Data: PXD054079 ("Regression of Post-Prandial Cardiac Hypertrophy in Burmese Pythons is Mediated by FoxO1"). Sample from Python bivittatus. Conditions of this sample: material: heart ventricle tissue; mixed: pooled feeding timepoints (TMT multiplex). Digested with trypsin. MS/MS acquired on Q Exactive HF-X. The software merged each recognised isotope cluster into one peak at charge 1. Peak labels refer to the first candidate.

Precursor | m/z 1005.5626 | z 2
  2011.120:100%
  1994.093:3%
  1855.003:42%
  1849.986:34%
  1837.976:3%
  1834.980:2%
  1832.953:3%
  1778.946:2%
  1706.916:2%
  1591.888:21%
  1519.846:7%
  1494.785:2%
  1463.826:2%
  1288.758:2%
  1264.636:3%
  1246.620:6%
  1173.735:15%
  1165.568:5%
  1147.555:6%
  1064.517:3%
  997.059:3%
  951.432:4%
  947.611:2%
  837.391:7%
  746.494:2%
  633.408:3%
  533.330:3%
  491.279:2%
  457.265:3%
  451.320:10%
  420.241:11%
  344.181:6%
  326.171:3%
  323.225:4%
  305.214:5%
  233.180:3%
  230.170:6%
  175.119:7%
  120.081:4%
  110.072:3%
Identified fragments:
120.08,imm(F)
175.12,y1
305.21,intact tag
420.24,b1
491.28,b2
633.41,y5
746.49,y6
837.39,b6
951.43,b7
997.06,parent-NH3++
1064.52,b8
1147.56,b9-H2O
1165.57,b9
1173.74,y10
1246.62,b10-H2O
1264.64,b10
1288.76,y11
1519.85,y14
Possible sequences:
* (+304.21)-DAGSSDNITVIVVFLR, 99%
PTMs: a TMTpro tag on the N-terminus
Calculated mass: 2009.1118 Da
Mass error: -0.6 ppm
Matched intensity: 27%
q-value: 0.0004
From protein: Protein phosphatase 1E (PPM1E, A0A9F2RA27)
Position in protein: 235-250
Organism: Python bivittatus